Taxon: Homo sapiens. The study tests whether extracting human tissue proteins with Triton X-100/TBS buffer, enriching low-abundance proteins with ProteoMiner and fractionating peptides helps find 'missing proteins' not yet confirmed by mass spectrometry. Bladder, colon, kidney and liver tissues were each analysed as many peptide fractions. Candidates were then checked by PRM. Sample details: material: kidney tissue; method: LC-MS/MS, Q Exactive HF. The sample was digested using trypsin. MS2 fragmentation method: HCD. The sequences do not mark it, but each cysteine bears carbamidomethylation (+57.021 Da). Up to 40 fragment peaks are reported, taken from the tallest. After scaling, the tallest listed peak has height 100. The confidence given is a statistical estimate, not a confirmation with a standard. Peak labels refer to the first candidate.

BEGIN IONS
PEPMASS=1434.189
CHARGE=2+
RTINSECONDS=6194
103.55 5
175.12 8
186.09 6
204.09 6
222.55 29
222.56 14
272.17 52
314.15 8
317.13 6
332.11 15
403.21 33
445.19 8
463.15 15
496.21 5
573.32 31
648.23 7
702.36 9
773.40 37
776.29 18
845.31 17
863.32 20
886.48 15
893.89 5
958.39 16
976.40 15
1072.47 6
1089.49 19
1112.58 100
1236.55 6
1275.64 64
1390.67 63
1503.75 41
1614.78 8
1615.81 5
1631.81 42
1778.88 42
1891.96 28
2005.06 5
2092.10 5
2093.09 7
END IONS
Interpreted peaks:
y1 +R 175.12
y2 +P 272.17
y3 +M 403.21
y5 +GI 573.32
y6 +E 702.36
y7 +A 773.40
y8 +I 886.48
y10 +PE 1112.58
y11 +Y 1275.64
y12 +D 1390.67
y13 +I 1503.75
y14 +Q 1631.81
y15 +F 1778.88
y16 +L 1891.96
y17 +L 2005.06
b3 +DSE 332.11
b4 +M 463.15
b6 +GQ 648.23
b7 +Q 776.29
b8 +S 863.32
b9 +L 976.40
b10 +L 1089.49
b11 +F 1236.55
y14-NH3 1614.78
b8-H2O 845.31
b9-H2O 958.39
internal GQ 186.09
internal GQQ 314.15
internal MGQ 317.13
internal MGQQ 445.19
Suggested sequence: DSEMGQQSLLFQIDYPEIAEGIMPR
Certainty: 99%
Modified residues: none; Molecular formula: C125H195N31O42S2; Monoisotopic mass: 2866.3517 Da; Bond coverage: 19 of 24; From protein: Splicing factor 3A subunit 2 (SF3A2, Q15428); Residues: 124-148; Stretches of unproven order: D1-E3, G5-Q6, P16-E17, G21-I22